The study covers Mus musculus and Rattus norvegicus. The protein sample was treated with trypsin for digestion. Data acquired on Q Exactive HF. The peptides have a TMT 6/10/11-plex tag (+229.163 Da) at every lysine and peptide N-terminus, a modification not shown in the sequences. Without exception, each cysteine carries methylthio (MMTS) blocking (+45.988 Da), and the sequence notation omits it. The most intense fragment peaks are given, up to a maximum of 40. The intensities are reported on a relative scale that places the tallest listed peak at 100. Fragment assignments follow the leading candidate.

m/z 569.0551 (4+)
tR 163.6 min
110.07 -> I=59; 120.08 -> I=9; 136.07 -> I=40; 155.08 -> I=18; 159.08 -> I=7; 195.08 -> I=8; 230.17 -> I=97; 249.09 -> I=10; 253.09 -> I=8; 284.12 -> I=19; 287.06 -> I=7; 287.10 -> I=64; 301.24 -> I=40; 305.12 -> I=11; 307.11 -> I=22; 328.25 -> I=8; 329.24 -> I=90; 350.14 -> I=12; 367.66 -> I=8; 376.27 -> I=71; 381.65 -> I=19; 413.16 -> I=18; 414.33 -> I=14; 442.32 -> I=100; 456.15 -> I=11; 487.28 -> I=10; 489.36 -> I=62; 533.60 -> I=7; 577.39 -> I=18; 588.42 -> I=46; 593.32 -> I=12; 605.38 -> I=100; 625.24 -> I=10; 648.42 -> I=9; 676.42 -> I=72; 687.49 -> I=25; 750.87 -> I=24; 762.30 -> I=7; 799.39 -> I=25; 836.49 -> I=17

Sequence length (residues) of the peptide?
16 residues.

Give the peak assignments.
376.27 (y1); 489.36 (y2); 588.42 (y3); 687.49 (y4); 836.49 (y5); 487.28 (y6(2+)); 593.32 (y8(2+)); 750.87 (y11(2+)); 799.39 (y12(2+)); 329.24 (b1); 442.32 (b2); 605.38 (b3); 676.42 (b4); 301.24 (a1); 414.33 (a2); 577.39 (a3); 648.42 (a4); 155.08 (internal PG); 253.09 (internal DH); 284.12 (internal PGE); 287.06 (internal HC); 350.14 (internal PDH); 413.16 (internal PGEE); 625.24 (internal PGEEPD); 110.07 (immonium H); 136.07 (immonium Y); 230.17 (cleaved tag)

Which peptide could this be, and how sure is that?
VLYAPGEEPDHCVVIK - 99%

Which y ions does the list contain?
y1, y2, y3, y4, y5, y6, y8, y11 and y12.

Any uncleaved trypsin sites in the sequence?
The peptide contains none.

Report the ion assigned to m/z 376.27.
That peak, m/z 376.27, is y1: the last residue (K), charge 1+.

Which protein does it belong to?
Inositol-3-phosphate synthase 1 (Isyna1, Q6AYK3, Rattus norvegicus), residues 369 to 384.